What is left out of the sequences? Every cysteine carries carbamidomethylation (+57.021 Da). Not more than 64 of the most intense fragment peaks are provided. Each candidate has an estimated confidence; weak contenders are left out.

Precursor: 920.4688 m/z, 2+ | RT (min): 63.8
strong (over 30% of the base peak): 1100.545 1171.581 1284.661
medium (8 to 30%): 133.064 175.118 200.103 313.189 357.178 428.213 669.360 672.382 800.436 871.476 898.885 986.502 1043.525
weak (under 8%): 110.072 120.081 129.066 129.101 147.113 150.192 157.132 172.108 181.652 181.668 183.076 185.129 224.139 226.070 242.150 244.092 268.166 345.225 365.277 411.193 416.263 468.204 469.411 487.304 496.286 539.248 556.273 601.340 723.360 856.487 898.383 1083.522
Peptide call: AQLDQLAGGDAQANAAAVR (high)
Error: -0.2 ppm
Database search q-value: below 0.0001
From protein: Anthranilate phosphoribosyltransferase (trpD, P9WFX5)
Order not shown by the fragments: A1-Q2, A17-V18
Matched peaks:
175.118  y1
345.225  y3
416.263  y4
487.304  y5
601.340  y6
672.382  y7
800.436  y8
871.476  y9
986.502  y10
1043.525  y11
1100.545  y12
1171.581  y13
1284.661  y14
200.103  b2
313.189  b3
428.213  b4
556.273  b5
669.360  b6
1083.522  y12-NH3
183.076  b2-NH3
411.193  b4-NH3
539.248  b5-NH3
723.360  b7-NH3
172.108  a2
129.066  int(AG)
157.132  int(LA-CO)
185.129  int(LA)
242.150  int(QL)
244.092  int(DQ)
357.178  int(QLD)

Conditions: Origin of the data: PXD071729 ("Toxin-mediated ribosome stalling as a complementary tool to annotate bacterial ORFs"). Taxon: Mycobacterium tuberculosis H37Rv. Protein digestion was performed with trypsin. Note that the instrument was Orbitrap Eclipse.